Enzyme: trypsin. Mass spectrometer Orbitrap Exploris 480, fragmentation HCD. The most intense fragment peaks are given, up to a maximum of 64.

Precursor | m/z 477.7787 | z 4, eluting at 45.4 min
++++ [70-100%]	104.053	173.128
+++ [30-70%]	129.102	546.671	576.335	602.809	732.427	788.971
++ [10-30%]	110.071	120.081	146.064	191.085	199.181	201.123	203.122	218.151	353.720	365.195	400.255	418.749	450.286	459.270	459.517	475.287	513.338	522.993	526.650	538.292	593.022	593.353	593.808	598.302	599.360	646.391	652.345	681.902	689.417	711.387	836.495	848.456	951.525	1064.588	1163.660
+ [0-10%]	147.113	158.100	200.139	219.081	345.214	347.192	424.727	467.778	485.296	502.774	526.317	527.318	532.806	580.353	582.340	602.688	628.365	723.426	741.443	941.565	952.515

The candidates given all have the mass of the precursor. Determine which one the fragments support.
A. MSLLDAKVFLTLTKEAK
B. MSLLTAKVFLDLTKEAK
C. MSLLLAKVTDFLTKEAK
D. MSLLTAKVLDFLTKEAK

D, MSLLTAKVLDFLTKEAK. Number of matched b and y ions: 13 for A, 19 for B, 15 for C and 21 for D.

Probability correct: 99%
Interpreted peaks:
104.05 M immonium
788.97 y14^2
129.10 y1-H2O
576.34 y5
732.43 y13^2
201.12 y2-NH3
120.08 F immonium
1064.59 y9
418.75 y7^2
951.53 y8
681.90 y12^2
218.15 y2
689.42 y6
191.09 a2
646.39 y11^2
836.50 y7
593.35 y16^3 iso1
1163.66 y10
475.29 y4
400.26 int(TAKV)
593.02 y16^3
582.34 y10^2
147.11 y1
219.08 b2
200.14 y2-H2O
723.43 y13-H2O^2
347.19 y3
526.32 y14^3
532.81 y9^2
345.21 y6^2